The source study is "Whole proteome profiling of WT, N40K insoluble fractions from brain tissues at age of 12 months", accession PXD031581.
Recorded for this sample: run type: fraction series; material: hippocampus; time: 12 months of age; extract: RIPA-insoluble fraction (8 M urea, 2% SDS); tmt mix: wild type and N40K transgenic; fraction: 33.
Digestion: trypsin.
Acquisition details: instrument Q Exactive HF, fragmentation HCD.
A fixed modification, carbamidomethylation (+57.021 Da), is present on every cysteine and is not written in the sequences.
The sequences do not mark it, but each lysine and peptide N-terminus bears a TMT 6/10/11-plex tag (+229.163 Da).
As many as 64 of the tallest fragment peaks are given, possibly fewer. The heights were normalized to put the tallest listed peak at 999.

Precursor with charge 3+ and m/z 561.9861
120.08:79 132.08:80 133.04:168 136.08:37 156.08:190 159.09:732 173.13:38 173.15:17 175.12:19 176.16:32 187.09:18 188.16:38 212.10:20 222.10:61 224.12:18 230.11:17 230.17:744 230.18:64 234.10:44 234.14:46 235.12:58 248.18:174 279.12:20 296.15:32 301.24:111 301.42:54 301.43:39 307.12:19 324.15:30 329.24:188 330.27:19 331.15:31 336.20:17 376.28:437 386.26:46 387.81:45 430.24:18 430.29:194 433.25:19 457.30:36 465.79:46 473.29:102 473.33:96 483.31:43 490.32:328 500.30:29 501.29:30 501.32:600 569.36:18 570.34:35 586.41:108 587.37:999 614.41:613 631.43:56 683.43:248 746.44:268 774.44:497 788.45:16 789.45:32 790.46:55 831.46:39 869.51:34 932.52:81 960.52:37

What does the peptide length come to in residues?
Its length is 10 residues.

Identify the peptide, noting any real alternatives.
#1 VTALCWHPNK	99%

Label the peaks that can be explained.
- 376.28: y1+
- 490.32: y2+
- 587.37: y3+
- 329.24: b1+
- 430.29: b2+
- 501.32: b3+
- 614.41: b4+
- 774.44: b5+
- 960.52: b6+
- 473.29: y2-NH3+
- 569.36: y3-H2O+
- 570.34: y3-NH3+
- 483.31: b3-H2O+
- 301.24: a1+
- 473.33: a3+
- 586.41: a4+
- 746.44: a5+
- 932.52: a6+
- 212.10: int. PN
- 235.12: int. HP
- 296.15: int. WH-CO
- 324.15: int. WH
- 133.04: C(cam) immonium
- 159.09: W immonium
- 230.17: whole tag

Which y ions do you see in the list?
y1, y2 and y3.

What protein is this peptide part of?
Gem-associated protein 5 (Gemin5, Q8BX17), residues 429 to 438.

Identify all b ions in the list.
b1, b2, b3, b4, b5 and b6.